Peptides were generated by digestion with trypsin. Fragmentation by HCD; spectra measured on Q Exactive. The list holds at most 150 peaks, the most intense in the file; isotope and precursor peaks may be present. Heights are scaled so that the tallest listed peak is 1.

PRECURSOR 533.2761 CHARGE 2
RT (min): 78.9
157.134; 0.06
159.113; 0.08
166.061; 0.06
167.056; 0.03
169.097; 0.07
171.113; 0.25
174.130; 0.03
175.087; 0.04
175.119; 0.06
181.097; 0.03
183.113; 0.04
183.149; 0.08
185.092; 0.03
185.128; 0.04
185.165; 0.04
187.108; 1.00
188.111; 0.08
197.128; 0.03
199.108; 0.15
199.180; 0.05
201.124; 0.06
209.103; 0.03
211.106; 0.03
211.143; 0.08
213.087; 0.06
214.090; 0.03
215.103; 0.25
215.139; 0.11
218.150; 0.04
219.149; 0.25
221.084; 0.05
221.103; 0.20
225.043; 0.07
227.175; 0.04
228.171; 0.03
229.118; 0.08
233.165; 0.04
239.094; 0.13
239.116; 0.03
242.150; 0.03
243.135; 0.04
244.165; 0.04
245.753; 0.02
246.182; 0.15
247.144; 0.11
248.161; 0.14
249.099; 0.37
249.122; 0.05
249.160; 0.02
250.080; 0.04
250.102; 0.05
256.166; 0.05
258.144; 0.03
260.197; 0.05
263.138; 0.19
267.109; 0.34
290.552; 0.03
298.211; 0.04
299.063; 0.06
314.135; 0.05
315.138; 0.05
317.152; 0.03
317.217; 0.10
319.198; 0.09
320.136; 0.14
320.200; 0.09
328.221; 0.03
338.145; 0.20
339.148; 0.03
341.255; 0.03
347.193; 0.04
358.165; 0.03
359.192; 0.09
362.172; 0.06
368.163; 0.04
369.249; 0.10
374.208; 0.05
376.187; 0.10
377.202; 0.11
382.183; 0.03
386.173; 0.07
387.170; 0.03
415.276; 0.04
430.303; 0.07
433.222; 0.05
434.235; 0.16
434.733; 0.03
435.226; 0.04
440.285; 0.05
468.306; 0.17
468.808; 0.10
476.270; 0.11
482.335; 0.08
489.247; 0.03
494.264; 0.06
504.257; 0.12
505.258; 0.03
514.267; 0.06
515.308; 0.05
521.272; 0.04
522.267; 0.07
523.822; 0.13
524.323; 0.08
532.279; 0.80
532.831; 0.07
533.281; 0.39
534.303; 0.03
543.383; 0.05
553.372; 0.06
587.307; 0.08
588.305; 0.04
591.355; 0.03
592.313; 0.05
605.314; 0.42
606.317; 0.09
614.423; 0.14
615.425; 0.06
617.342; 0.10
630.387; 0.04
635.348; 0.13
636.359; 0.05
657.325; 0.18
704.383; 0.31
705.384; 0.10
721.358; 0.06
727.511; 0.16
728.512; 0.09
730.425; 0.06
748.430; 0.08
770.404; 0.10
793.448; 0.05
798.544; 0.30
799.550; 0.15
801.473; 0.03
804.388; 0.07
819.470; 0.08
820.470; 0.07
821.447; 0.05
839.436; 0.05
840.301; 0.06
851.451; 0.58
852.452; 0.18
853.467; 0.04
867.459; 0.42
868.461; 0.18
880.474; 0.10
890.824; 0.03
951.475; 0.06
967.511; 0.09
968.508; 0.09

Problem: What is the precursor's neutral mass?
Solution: The expression (m/z − 1.00728) × 2 evaluates to 1064.538 Da.

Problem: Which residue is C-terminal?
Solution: K (lysine).

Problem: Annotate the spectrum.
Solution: y2 = 248.16 | y3 = 377.20 | y4 = 476.27 | y5 = 605.31 | y6 = 704.38 | y7 = 851.45 | b2 = 215.10 | b3 = 362.17 | y3-H2O = 359.19 | y5-H2O = 587.31 | a2 = 187.11 | parent²⁺ = 533.28 | internal-FVE = 376.19 | a2 isotope = 188.11 | y5-H2O isotope = 588.31 | y5 isotope = 606.32 | y6 isotope = 705.38 | y7 isotope = 852.45

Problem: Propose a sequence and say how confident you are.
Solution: DVFVEVETK - 0.99
Apparently also in the isolation window: EHALALLAVK, 2+, precursor 532.83. Ions: y2 = 246.18 | b2 = 267.11 | y3 = 317.22 | b3 = 338.15 | y4 = 430.30 | b5 = 522.27 | y5 = 543.38 | y6 = 614.42 | b6 = 635.35 | y7 = 727.51 | b7 = 748.43 | y8 = 798.54 | b8 = 819.47